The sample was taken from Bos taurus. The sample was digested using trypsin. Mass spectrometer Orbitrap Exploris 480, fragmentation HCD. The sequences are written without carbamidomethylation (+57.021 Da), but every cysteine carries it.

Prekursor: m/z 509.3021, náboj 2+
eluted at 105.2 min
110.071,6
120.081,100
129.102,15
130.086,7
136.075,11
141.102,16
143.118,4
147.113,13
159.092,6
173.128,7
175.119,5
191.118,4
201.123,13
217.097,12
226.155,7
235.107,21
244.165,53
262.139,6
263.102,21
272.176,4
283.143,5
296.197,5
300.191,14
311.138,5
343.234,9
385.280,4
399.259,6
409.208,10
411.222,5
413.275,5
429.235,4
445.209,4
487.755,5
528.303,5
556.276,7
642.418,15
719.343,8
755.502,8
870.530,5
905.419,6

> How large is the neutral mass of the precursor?
1016.590 Da, obtained as 2 × (m/z − 1.00728).

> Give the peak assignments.
120.081 immonium F; 129.102 y1-H2O; 130.086 y1-NH3; 147.113 y1; 173.128 int. IS-CO; 201.123 int. IS; 226.155 y2-H2O; 235.107 a2; 244.165 y2; 263.102 b2; 296.197 int. VVP; 300.191 int. SLV; 343.234 y3; 399.259 int. SLVV; 413.275 int. ISLV; 429.235 int. DISL; 445.209 b4-H2O; 642.418 y6; 755.502 y7; 870.530 y8

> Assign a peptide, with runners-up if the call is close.
FDISLVVPK, very strong

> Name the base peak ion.
The ion at m/z 120.081 is immonium F, corresponding to the immonium ion of phenylalanine.